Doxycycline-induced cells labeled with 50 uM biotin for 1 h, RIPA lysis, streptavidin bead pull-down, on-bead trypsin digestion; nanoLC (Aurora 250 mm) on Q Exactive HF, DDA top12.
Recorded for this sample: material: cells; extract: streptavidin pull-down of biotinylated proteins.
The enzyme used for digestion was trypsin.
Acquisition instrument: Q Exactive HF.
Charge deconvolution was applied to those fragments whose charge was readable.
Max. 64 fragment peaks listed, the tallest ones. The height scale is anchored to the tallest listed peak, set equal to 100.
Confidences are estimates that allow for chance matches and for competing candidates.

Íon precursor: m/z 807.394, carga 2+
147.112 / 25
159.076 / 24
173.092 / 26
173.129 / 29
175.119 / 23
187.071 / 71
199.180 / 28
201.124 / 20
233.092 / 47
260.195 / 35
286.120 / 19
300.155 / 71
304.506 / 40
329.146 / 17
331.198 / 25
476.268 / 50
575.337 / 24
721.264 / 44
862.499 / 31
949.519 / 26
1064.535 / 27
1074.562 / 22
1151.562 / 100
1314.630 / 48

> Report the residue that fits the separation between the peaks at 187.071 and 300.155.
The match is leucine or isoleucine (L/I): gap 113.084, residue mass 113.084.

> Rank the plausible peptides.
DAIYSDSSSLVTDLK (confidence 0.90)

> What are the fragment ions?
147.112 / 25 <y1>
159.076 / 24 <a2>
173.092 / 26 <unknown>
173.129 / 29 <internal SL-CO>
175.119 / 23 <unknown>
187.071 / 71 <b2>
199.180 / 28 <unknown>
201.124 / 20 <internal SL>
233.092 / 47 <unknown>
260.195 / 35 <y2>
286.120 / 19 <unknown>
300.155 / 71 <b3>
304.506 / 40 <unknown>
329.146 / 17 <unknown>
331.198 / 25 <unknown>
476.268 / 50 <y4>
575.337 / 24 <y5>
721.264 / 44 <unknown>
862.499 / 31 <y8>
949.519 / 26 <y9>
1064.535 / 27 <y10>
1074.562 / 22 <unknown>
1151.562 / 100 <y11>
1314.630 / 48 <y12>